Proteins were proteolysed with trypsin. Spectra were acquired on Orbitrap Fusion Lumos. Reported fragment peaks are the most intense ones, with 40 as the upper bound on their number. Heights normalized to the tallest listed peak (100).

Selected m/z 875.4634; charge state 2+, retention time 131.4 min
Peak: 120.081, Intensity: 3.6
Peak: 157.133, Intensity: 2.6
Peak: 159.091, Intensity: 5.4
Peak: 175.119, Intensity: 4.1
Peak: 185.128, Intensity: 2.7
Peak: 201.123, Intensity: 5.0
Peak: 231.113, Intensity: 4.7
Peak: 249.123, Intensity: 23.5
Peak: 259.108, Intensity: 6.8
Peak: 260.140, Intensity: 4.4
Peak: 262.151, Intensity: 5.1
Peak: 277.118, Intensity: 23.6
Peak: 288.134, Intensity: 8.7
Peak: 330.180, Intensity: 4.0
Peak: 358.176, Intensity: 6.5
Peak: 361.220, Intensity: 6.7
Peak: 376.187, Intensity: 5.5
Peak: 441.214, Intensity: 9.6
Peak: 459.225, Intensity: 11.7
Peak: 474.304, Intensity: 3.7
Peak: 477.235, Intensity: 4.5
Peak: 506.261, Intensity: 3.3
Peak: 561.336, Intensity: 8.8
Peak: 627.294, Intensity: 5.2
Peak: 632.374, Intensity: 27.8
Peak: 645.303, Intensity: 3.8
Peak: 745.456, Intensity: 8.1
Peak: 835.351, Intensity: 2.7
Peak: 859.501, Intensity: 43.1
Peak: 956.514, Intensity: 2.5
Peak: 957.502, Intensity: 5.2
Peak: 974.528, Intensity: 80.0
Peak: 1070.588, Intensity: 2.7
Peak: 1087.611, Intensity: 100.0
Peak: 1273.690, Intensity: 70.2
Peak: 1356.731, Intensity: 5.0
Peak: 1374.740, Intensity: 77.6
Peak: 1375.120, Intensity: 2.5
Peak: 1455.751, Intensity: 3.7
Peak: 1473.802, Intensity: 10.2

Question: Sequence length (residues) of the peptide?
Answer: 15 residues long.

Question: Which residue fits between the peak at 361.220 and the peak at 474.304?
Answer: The step is 113.084; leucine or isoleucine (L/I) has residue mass 113.084 and matches it.

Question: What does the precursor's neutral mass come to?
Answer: 1748.912 Da; that is (m/z − 1.00728) times 2.

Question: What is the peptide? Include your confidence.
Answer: EFVTWLDNIASIVSR 99%

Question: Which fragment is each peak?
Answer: 120.081 imm. F, 157.133 internal IA-28, 159.091 imm. W, 175.119 y(1), 185.128 internal IA, 201.123 internal VT, 249.123 a(2), 259.108 b(2)-18, 260.140 internal TW-28, 262.151 y(2), 277.118 b(2), 288.134 internal TW, 358.176 b(3)-18, 361.220 y(3), 376.187 b(3), 459.225 b(4)-18, 474.304 y(4), 477.235 b(4), 561.336 y(5), 632.374 y(6), 645.303 b(5)-18, 745.456 y(7), 859.501 y(8), 956.514 y(9)-18, 957.502 y(9)-17, 974.528 y(9), 1070.588 y(10)-17, 1087.611 y(10), 1273.690 y(11), 1356.731 y(12)-18, 1374.740 y(12), 1473.802 y(13)

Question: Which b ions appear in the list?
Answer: b2, b3 and b4.